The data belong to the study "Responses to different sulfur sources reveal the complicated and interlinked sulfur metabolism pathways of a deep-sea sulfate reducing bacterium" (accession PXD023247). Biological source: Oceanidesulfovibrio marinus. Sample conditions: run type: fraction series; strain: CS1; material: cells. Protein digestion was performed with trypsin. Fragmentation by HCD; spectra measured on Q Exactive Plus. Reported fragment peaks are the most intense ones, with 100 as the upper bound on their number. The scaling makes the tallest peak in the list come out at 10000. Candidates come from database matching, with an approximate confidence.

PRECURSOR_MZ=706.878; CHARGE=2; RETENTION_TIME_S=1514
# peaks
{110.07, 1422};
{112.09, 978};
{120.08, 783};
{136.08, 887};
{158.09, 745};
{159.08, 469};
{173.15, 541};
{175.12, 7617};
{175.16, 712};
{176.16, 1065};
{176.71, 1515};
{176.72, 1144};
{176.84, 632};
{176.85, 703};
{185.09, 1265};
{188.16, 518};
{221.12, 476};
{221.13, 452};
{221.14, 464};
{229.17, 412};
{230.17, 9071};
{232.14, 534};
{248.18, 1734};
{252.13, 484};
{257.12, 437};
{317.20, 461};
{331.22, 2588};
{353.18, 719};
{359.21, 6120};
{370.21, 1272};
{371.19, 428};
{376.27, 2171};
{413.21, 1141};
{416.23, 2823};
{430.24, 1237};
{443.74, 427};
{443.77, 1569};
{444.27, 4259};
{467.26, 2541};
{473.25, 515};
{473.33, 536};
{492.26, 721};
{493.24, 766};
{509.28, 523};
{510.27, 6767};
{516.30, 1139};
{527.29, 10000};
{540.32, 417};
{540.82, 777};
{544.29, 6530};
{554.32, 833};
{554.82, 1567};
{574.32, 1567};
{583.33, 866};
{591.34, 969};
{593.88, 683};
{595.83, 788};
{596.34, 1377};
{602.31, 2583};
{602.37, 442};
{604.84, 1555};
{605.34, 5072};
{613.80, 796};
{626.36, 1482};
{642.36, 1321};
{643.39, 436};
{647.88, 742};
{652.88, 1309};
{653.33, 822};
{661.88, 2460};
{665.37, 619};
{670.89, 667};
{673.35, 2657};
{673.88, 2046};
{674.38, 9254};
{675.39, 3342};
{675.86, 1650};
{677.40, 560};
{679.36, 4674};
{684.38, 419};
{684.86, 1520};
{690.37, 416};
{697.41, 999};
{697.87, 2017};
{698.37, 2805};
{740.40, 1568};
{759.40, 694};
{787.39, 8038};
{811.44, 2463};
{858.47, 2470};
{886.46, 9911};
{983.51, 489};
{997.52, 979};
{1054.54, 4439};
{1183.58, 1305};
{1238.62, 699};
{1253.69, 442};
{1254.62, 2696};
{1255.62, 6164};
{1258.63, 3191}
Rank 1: [+229.1629]-EGWANVPPGTR - 0.99
Calculated monoisotopic mass: 1411.7411 Da | Share of listed intensity explained: 48% | Bond coverage: 8 of 10 | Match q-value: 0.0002 | Order not shown by the fragments: P8-T10
Ions assigned:
immonium R-NH3: 112.09
y1-NH3: 158.09
internal GT: 159.08
y1: 175.12
tag ion: 230.17
internal PPG: 252.13
a1: 331.22
internal PPGT: 353.18
b1: 359.21
y4-NH3: 413.21
b2: 416.23
y4: 430.24
y5-H2O: 509.28
y5-NH3: 510.27
y5: 527.29
a3: 574.32
b3: 602.31
y6: 626.36
b4: 673.35
prec-H2O²⁺: 697.87
prec-NH3²⁺: 698.37
y7: 740.40
a5: 759.40
b5: 787.39
y8: 811.44
a6: 858.47
b6: 886.46
b7: 983.51
y9: 997.52
y10: 1054.54
b10: 1238.62